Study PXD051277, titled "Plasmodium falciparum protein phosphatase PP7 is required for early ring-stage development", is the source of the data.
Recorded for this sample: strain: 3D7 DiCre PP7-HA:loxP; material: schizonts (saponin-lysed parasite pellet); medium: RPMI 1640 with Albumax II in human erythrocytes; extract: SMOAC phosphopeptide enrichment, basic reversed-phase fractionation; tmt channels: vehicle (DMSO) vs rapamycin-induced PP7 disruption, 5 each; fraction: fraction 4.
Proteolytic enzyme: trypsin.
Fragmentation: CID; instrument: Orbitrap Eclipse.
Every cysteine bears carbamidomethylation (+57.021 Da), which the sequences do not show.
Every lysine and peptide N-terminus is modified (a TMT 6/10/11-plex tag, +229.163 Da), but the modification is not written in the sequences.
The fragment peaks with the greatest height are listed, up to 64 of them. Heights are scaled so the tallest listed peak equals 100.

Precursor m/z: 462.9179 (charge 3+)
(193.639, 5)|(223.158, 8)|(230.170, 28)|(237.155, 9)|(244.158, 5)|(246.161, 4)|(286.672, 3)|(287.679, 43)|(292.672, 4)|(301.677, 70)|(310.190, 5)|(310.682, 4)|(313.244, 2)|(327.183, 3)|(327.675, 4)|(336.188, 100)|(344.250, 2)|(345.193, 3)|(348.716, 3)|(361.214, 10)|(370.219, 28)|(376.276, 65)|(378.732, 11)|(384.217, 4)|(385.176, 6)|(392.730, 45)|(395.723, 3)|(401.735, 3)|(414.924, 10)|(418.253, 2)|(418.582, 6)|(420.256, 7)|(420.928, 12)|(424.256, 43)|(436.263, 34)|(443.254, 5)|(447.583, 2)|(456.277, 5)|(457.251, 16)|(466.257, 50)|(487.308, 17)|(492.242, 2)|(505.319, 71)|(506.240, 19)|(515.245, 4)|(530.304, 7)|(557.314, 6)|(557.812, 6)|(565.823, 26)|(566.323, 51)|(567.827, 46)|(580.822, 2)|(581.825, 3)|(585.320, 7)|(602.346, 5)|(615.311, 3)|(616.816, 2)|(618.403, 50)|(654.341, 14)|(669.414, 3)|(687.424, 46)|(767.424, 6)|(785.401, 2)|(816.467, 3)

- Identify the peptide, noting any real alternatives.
  RSES[+79.9663]LEK
ID confidence: 0.99

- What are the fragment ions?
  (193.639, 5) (b1^2)|(223.158, 8) (?)|(230.170, 28) (tag ion)|(237.155, 9) (b2^2)|(244.158, 5) (y2-H2O^2)|(246.161, 4) (?)|(286.672, 3) (?)|(287.679, 43) (?)|(292.672, 4) (b3-H2O^2)|(301.677, 70) (b3^2)|(310.190, 5) (?)|(310.682, 4) (?)|(313.244, 2) (?)|(327.183, 3) (?)|(327.675, 4) (?)|(336.188, 100) (b4-H3PO4^2)|(344.250, 2) (?)|(345.193, 3) (?)|(348.716, 3) (?)|(361.214, 10) (?)|(370.219, 28) (?)|(376.276, 65) (y1)|(378.732, 11) (?)|(384.217, 4) (?)|(385.176, 6) (b4^2)|(392.730, 45) (b5-H3PO4^2)|(395.723, 3) (?)|(401.735, 3) (?)|(414.924, 10) (?)|(418.253, 2) (?)|(418.582, 6) (?)|(420.256, 7) (?)|(420.928, 12) (?)|(424.256, 43) (?)|(436.263, 34) (?)|(443.254, 5) (?)|(447.583, 2) (?)|(456.277, 5) (b2-NH3)|(457.251, 16) (?)|(466.257, 50) (?)|(487.308, 17) (y2-H2O)|(492.242, 2) (?)|(505.319, 71) (y2)|(506.240, 19) (b6^2)|(515.245, 4) (?)|(530.304, 7) (?)|(557.314, 6) (?)|(557.812, 6) (?)|(565.823, 26) (?)|(566.323, 51) (?)|(567.827, 46) (?)|(580.822, 2) (?)|(581.825, 3) (?)|(585.320, 7) (b3-NH3)|(602.346, 5) (b3)|(615.311, 3) (?)|(616.816, 2) (?)|(618.403, 50) (y3)|(654.341, 14) (?)|(669.414, 3) (?)|(687.424, 46) (y4-H3PO4)|(767.424, 6) (?)|(785.401, 2) (y4)|(816.467, 3) (y5-H3PO4)

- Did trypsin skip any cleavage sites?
  The enzyme failed to cut after R1, giving a count of 1.

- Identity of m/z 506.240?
  Ion: b6^2. m/z: 506.240. Corresponds to the first 6 residues (RSESLE), charge 2+.

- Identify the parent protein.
  MtN3-like protein (PF3D7_0216600, O96245), residues 674 to 680.

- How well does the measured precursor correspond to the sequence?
  Error in ppm: -0.2 (calculated m/z 462.9180).